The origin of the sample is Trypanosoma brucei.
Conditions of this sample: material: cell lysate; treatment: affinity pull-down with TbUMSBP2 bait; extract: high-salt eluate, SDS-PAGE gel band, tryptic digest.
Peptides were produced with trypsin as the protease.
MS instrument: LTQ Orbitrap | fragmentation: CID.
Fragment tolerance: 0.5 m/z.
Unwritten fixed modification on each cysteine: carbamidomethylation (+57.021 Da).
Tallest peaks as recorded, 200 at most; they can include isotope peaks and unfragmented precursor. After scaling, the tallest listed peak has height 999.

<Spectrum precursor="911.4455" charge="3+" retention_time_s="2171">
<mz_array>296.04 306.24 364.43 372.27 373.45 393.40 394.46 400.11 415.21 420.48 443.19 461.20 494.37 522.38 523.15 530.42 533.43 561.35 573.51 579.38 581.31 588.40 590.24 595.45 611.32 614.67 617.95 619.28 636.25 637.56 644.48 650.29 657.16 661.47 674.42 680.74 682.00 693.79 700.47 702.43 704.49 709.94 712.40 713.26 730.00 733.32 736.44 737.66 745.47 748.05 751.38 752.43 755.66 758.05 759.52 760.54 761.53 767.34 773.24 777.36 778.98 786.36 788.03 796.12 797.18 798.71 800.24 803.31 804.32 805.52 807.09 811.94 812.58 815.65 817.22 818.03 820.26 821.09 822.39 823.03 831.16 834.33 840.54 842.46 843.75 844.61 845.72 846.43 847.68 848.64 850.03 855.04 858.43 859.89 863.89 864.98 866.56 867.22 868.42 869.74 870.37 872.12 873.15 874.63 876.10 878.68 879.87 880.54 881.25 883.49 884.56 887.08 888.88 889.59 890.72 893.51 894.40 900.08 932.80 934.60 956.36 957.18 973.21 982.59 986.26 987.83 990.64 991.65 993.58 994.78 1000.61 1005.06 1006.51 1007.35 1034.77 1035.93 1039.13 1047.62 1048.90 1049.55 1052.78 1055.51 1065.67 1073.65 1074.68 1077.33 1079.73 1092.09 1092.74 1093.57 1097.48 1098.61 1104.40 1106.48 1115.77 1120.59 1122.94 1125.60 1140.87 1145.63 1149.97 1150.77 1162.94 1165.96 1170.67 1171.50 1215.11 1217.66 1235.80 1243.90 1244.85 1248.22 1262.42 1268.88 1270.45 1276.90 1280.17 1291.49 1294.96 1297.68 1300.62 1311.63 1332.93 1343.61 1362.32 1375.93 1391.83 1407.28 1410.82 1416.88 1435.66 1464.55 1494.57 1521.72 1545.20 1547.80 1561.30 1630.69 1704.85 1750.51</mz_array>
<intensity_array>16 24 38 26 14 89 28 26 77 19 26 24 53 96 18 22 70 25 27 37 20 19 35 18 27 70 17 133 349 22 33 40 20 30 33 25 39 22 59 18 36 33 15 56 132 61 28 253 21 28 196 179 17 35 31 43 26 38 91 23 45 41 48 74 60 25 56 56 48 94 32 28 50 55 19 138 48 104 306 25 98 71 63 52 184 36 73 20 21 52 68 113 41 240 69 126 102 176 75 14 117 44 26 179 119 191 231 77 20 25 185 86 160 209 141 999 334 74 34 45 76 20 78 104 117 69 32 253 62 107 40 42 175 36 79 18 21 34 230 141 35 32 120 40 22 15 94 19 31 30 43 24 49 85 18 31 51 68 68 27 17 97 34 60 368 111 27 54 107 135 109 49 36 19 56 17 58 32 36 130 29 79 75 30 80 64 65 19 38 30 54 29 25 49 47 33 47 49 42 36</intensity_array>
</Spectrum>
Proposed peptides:
1) VFTLKDTSTVEDVM[+15.9949]GSLAADGGEFAR: 0.99
Theoretical neutral mass: 2731.3011 Da; Precursor mass error: +5.0 ppm; Bonds covered: 15 of 25; Neutral mass: 2731.315 Da; Residues the ladder does not order: F2-L4, K5-D6, S8-T9, E11-V13, M14-S16, F24-R26
Assigned peaks: {"461.20": "b4", "522.38": "y4", "579.38": "y5", "619.28": "y6-NH3", "636.25": "y6", "704.49": "b6", "733.32": "y7-H2O", "751.38": "y7", "805.52": "b7", "821.09": "y16(2+)", "822.39": "y8", "855.04": "b16-H2O(2+)", "870.37": "y17(2+)", "878.68": "y25(3+)", "893.51": "y9", "894.40": "y9+i", "982.59": "b19-H2O(2+)", "991.65": "b19(2+)", "993.58": "b9", "1006.51": "y10", "1007.35": "y10+i", "1048.90": "b20(2+)", "1106.48": "b22(2+)", "1170.67": "b23(2+)", "1243.90": "y24(2+) or b24(2+)", "1297.68": "y13", "1435.66": "b13"}